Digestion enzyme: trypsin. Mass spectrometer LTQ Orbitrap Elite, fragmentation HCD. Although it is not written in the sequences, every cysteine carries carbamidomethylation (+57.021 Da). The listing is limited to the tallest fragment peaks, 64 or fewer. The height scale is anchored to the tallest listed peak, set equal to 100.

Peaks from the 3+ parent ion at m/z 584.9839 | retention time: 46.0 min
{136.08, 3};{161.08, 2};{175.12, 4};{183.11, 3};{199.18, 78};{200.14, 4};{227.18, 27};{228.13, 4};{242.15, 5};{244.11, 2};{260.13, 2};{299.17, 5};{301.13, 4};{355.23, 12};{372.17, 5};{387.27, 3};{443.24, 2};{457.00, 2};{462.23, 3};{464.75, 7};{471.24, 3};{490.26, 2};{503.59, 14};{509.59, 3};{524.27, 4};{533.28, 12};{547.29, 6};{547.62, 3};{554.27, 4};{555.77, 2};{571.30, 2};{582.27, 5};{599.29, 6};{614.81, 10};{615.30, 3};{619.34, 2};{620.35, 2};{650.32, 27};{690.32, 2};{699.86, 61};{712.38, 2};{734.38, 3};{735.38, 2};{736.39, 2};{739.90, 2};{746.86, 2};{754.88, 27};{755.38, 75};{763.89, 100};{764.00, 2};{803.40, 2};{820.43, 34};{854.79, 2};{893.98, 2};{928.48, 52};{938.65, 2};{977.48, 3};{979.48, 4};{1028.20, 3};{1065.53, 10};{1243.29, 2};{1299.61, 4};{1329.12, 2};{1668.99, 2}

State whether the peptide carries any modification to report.
Negative.

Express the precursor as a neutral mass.
1751.930 Da, i.e. (m/z − 1.00728) × 3.

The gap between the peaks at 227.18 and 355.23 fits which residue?
The residue mass of glutamine (Q) is 128.06, which matches the gap of 128.05.

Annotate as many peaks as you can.
175.12: y1 +R
387.27: y3 +LV
928.48: y8
464.75: y8(2+)
1065.53: y9 +H
533.28: y9(2+)
614.81: y10(2+) +Y
650.32: y11(2+) +A
699.86: y12(2+) +V
763.89: y13(2+) +Q
509.59: y13(3+)
820.43: y14(2+) +I
227.18: b2 +II
355.23: b3 +Q
524.27: y9-H2O(2+)
754.88: y13-H2O(2+)
755.38: y13-NH3(2+)
199.18: a2
200.14: int(QV-CO)
228.13: int(QV)
242.15: int(IQ)
299.17: int(QVA)
301.13: int(YH)
372.17: int(AYH)
462.23: int(QVAY)
471.24: int(VAYH)
136.08: immonium Y

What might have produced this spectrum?
IIQVAYHPSNNELVR (confidence 99%)